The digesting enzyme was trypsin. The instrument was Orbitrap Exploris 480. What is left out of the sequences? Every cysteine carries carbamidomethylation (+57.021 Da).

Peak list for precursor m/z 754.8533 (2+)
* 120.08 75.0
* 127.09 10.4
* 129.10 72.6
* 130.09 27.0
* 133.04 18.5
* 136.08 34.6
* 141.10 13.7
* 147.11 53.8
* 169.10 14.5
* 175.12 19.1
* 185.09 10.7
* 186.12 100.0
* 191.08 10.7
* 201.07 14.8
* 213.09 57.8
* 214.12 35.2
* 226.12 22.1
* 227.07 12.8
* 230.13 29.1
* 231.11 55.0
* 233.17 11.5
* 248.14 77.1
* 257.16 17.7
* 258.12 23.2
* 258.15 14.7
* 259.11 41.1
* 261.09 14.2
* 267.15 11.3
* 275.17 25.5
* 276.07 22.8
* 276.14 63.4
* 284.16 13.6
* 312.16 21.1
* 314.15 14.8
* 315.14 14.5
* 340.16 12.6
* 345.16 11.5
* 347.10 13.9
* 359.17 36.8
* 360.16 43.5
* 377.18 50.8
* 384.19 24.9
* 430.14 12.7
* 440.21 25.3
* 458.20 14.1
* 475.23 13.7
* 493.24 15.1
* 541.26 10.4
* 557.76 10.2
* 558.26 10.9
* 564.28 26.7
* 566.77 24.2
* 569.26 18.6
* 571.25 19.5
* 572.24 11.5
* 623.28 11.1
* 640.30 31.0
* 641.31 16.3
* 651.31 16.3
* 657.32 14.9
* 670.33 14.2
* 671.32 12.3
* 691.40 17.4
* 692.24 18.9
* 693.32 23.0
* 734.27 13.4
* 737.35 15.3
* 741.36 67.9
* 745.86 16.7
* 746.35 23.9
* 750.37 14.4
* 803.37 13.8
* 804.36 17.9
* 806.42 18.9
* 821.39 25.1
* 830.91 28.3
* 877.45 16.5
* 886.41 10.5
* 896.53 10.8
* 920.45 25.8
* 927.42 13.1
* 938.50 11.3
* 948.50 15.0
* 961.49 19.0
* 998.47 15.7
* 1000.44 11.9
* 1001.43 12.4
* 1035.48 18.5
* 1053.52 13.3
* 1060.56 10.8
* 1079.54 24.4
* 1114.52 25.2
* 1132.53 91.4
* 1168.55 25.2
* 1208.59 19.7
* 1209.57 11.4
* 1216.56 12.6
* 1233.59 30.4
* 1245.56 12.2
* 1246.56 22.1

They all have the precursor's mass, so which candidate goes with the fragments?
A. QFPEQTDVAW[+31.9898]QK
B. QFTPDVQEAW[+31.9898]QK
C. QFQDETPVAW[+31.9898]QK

QFTPDVQEAW[+31.9898]QK, candidate B.

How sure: probable, 90%
Interpreted peaks:
y9	1132.53
a2	248.14
imm. F	120.08
y1-H2O	129.10
b2	276.14
internal PD	213.09
y1	147.11
b3	377.18
b3-NH3	360.16
b2-NH3	259.11
b3-H2O	359.17
internal PDVQEA	640.30
y1-NH3	130.09
y4	564.28
y7	920.45
y2	275.17
internal PDVQ	440.21
y9-H2O	1114.52
y6	821.39
y9(2+)	566.77
parent-H2O(2+) M+1	746.35
y5	693.32
internal PDV	312.16
b5-H2O	571.25
internal PDVQE	569.26
y8	1035.48
y6-NH3	804.36
y2-H2O	257.16
parent-H2O(2+)	745.86
b9-H2O	998.47
y3	493.24
y2-NH3	258.15
y6-H2O	803.37
y3-H2O	475.23
b8-H2O	927.42
y10-NH3	1216.56
b5-NH3	572.24
y9-NH3(2+)	558.26
internal PD-CO	185.09
y9-H2O(2+)	557.76